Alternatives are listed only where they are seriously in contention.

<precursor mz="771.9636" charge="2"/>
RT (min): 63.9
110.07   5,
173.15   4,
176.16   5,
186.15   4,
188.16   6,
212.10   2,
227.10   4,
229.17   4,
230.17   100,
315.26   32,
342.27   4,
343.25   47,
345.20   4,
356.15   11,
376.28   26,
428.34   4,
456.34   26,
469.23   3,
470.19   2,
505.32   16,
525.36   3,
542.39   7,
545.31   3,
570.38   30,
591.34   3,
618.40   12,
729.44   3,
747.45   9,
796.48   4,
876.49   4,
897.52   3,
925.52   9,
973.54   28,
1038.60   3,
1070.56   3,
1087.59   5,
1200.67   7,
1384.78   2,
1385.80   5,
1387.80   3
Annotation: 376.28 [y1+ +K(tmt)] | 505.32 [y2+ +E] | 618.40 [y3+ +I] | 747.45 [y4+ +E] | 876.49 [y5+ +E] | 973.54 [y6+ +P] | 1087.59 [y7+ +N] | 1200.67 [y8+ +L] | 343.25 [b1+ +(tmt)-I] | 456.34 [b2+ +L] | 570.38 [b3+ +N] | 796.48 [b5+ +PE] | 925.52 [b6+ +E] | 1038.60 [b7+ +I] | 729.44 [y4-H2O+] | 1070.56 [y7-NH3+] | 315.26 [a1+] | 428.34 [a2+] | 542.39 [a3+] | 897.52 [a6+] | 212.10 [int(NP)] | 227.10 [int(PE)] | 356.15 [int(PEE)] | 469.23 [int(PEEI)] | 470.19 [int(NPEE)] | 230.17 [whole tag]
Shortlist: {"(tmt)-ILNPEEIEK(tmt)": "99%"}
Monoisotopic mass: 1541.9071 Da; Bond coverage: 8 of 8; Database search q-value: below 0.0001; Protein: Proteasome subunit alpha type-7 (Psma7, Q9Z2U0); Species: Mus musculus; Residues whose order the peaks leave open: none

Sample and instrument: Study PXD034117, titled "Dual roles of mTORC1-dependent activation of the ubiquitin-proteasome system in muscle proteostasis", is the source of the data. Origin (species): Mus musculus. The sample: material: skeletal muscle. Protease for the digest: trypsin. Instrument | Q Exactive HF.